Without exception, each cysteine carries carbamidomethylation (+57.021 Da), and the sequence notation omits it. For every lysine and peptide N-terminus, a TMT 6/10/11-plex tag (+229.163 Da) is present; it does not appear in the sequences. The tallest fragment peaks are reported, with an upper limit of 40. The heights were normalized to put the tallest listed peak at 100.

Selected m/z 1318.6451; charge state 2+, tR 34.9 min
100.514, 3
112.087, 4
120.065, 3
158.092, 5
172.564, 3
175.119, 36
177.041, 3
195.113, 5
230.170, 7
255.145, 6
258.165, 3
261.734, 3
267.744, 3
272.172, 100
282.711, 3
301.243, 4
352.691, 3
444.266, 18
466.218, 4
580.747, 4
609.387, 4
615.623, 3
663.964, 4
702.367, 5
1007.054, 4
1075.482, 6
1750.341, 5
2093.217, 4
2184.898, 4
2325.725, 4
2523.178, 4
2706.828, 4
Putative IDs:
1. VDGSNLEGGSQQGPSTPPNTPDPR [60%]
Neutral mass: 2635.276 Da
Fragment ions:
100.514, 3 ?
112.087, 4 immonium R-NH3
120.065, 3 ?
158.092, 5 y1-NH3+
172.564, 3 ?
175.119, 36 y1+
177.041, 3 ?
195.113, 5 internal-PP
230.170, 7 intact tag
255.145, 6 y2-NH3+
258.165, 3 ?
261.734, 3 ?
267.744, 3 ?
272.172, 100 y2+
282.711, 3 ?
301.243, 4 a1+
352.691, 3 ?
444.266, 18 b2+
466.218, 4 ?
580.747, 4 ?
609.387, 4 ?
615.623, 3 ?
663.964, 4 ?
702.367, 5 b5+
1007.054, 4 ?
1075.482, 6 ?
1750.341, 5 ?
2093.217, 4 ?
2184.898, 4 ?
2325.725, 4 ?
2523.178, 4 ?
2706.828, 4 ?

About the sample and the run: The sample under study is from Mus musculus. Conditions of this sample: strain: C57BL/6 background; material: tibialis anterior muscle; health: mixed: healthy and Duchenne muscular dystrophy models; multiplexed genotypes: wild type, mdx, mdx52 (3 mice each); fraction: IEF fraction 08. The proteins had been digested by trypsin. Instrument and fragmentation method: Q Exactive, HCD.